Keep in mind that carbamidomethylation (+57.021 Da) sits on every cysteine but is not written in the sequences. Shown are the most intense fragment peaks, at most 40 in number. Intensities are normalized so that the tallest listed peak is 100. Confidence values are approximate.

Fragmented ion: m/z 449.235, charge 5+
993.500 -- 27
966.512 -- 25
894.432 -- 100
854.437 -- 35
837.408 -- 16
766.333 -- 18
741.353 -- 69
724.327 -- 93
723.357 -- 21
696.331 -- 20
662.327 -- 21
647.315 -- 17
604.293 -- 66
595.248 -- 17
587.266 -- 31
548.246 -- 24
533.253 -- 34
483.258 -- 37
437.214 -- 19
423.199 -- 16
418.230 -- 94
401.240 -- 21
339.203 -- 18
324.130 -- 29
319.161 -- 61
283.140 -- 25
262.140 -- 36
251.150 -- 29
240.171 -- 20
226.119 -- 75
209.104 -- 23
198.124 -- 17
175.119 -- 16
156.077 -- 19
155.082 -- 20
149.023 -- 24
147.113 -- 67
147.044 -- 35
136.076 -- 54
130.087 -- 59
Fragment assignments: [(147.113, "y1"), (262.140, "y2"), (319.161, "y3"), (418.230, "y4"), (533.253, "y5"), (604.293, "y6"), (741.353, "y7"), (854.437, "y8"), (587.266, "b5"), (724.327, "b6"), (837.408, "b7"), (894.432, "b8"), (993.500, "b9"), (130.087, "y1-NH3"), (696.331, "a6"), (155.082, "int GP"), (198.124, "int PQ-CO"), (209.104, "int HA"), (226.119, "int PQ"), (251.150, "int HL"), (283.140, "int GPQ"), (324.130, "int HAD"), (339.203, "int PQL"), (423.199, "int HADV"), (437.214, "int EHLG"), (662.327, "int PQLHAD")]
Sequences that fit:
* KAEEEHLGVLGPQLHADVGDK, 0.99
Chemical formula: C97H156N28O33
Theoretical neutral mass: 2241.1390 Da
Backbone bonds with an ion: 13 of 20
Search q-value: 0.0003
Protein match: Ceruloplasmin (CP, F6PQ46)
Observed mass: 2241.139 Da
Stretches of unproven order: K1-E5, L10-Q13

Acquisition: The sample was obtained from Equus caballus. Recorded for this sample: material: synovial fluid; health: osteochondrosis; extract: ProteoMiner low-abundance protein enrichment, on-bead tryptic digest. Proteolysis was carried out with trypsin. Mass spectrometer: Q Exactive.